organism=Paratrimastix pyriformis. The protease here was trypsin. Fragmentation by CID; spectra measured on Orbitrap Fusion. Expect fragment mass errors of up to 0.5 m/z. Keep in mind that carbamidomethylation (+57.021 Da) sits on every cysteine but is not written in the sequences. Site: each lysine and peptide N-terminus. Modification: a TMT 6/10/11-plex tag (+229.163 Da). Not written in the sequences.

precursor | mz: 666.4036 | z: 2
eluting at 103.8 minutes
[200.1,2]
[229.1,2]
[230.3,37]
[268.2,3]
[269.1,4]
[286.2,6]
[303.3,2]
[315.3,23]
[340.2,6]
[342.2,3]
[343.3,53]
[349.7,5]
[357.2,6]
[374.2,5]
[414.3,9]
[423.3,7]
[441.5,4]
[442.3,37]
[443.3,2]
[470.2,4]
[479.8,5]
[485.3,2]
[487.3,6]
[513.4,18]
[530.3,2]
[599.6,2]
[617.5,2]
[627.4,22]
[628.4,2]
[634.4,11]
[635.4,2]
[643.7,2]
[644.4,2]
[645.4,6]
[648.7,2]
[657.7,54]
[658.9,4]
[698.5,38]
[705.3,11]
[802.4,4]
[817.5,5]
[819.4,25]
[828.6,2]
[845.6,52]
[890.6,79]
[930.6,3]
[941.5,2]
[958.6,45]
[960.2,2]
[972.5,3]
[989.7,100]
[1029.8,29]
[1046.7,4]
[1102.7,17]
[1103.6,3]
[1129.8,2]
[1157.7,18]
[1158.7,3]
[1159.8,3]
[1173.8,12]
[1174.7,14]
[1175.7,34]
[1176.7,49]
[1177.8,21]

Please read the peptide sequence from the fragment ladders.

Given a precursor m/z of 666.4036 and a charge of 2+, the neutral mass equals 1330.793 Da.

y ladder, starting at 19.018 for water plus a proton, read from the C-terminus:
y2 303.3: +284.3 = a gap (could be F + H, or H + M(+15.99), or Q + R, in either order)
y3 374.2: +70.9 = A
y4 487.3: +113.1 = L/I
y5 634.4: +147.1 = F
y6 705.3: +70.9 = A
y7 819.4: +114.1 = N
y8 890.6: +71.2 = A
y9 989.7: +99.1 = V
Delta (MH+ - last y): 342.1 = L/I with the terminal +229.16

b ladder as read from the N-terminus, with a proton (1.007) as the base:
b1 343.3: +342.3 = L/I with the terminal +229.16
b2 442.3: +99.0 = V
b3 513.4: +71.1 = A
b4 627.4: +114.0 = N
b5 698.5: +71.1 = A
b6 845.6: +147.1 = F
b7 958.6: +113.0 = L/I
b8 1029.8: +71.2 = A
b9 1157.7: +127.9 = Q
(MH+ - H2O) less the final b ion: 156.1 = R

LVANAFLAQR is the matched peptide, and its calculated mass is 1330.792 Da. These steps cannot tell L from I.

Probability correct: 0.99
Explained peaks: 286.2 is y2-NH3+ | 303.3 is y2+ | 315.3 is a1+ | 343.3 is b1+ | 357.2 is y3-NH3+ | 374.2 is y3+ | 414.3 is a2+ | 442.3 is b2+ | 443.3 is b2+ isotope | 470.2 is y4-NH3+ | 487.3 is y4+ | 513.4 is b3+ | 627.4 is b4+ | 628.4 is b4+ isotope | 634.4 is y5+ | 635.4 is y5+ isotope | 657.7 is precursor-H2O++ | 698.5 is b5+ | 705.3 is y6+ | 802.4 is y7-NH3+ | 817.5 is a6+ | 819.4 is y7+ | 828.6 is b6-NH3+ | 845.6 is b6+ | 890.6 is y8+ | 930.6 is a7+ | 958.6 is b7+ | 972.5 is y9-NH3+ | 989.7 is y9+ | 1029.8 is b8+ | 1157.7 is b9+ | 1158.7 is b9+ isotope